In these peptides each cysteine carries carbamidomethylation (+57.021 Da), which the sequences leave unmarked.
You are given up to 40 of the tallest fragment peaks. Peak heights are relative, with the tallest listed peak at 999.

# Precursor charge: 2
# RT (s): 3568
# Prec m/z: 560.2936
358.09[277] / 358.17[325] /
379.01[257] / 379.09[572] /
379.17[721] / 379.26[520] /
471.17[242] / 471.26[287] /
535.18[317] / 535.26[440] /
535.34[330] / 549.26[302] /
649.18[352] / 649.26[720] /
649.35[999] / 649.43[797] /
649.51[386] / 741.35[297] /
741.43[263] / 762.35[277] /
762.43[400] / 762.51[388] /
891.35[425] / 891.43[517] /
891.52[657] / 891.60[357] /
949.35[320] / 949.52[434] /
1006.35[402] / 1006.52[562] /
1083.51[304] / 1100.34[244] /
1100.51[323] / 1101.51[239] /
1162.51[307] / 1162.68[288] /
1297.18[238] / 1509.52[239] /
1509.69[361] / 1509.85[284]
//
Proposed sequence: IDEINGVGFR [almost certain]
Mods: none
Chemical formula: C49H78N14O16
Theoretical neutral mass: 1118.5720 Da
Precursor mass error: +0.6 ppm
Explained intensity: 29%
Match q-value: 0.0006
Source protein: Acetate kinase (ackA, Q6MTX5)
Measured neutral mass: 1118.573 Da
Peptide ends: one end was not made by the enzyme
Order taken from the database: G6-V7, G8-R10
Fragment ions: {"379.17": "y3", "535.26": "y5", "649.35": "y6", "762.43": "y7", "891.52": "y8", "1006.52": "y9", "358.17": "b3", "471.26": "b4", "741.35": "b7"}

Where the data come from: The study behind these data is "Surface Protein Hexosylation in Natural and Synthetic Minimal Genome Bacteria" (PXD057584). The study covers Mycoplasmoides genitalium G37 and Mycoplasma mycoides subsp. capri str. GM12. Protease used: trypsin. Source instrument: LTQ Orbitrap Velos Pro. Fragment masses are of low resolution, good to about 0.5 m/z.